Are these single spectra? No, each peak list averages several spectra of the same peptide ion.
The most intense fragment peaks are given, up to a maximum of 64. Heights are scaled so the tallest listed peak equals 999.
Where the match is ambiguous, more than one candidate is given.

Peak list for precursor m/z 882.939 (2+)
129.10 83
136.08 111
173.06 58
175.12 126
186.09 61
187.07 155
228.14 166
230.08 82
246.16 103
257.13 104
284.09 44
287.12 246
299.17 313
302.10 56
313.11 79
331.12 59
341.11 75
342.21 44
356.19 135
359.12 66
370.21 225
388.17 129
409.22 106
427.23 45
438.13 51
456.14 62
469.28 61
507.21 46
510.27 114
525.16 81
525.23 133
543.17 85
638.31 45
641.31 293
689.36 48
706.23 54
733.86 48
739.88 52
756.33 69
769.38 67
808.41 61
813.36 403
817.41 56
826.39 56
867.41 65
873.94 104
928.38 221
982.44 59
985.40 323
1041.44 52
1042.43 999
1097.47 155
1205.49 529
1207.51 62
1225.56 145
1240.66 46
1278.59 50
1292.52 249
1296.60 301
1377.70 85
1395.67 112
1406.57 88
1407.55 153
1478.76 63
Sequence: INAAVAKDDTQIHTHM, almost certain, 99%
Modified residues: none; Chemical formula: C74H121N23O25S; Calculated mass: 1763.8625 Da; Bonds covered: 14 of 15; Residues whose order the peaks leave open: T10-Q11
Fragment matches:
287.12 → y2
388.17 → y3
525.23 → y4
638.31 → y5
867.41 → y7
982.44 → y8
1097.47 → y9
1225.56 → y10
1296.60 → y11
1395.67 → y12
733.86 → y13^2
769.38 → y14^2
826.39 → y15^2
228.14 → b2
299.17 → b3
370.21 → b4
469.28 → b5
1240.66 → b12
1377.70 → b13
689.36 → b13^2
1478.76 → b14
739.88 → b14^2
808.41 → b15^2
507.21 → y4-H2O
1278.59 → y11-H2O
342.21 → a4
873.94 → precursor-H2O^2
257.13 → internal NAA
356.19 → internal NAAV

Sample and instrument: Sampled organism(s): Escherichia coli. Fragment ions were generated by HCD.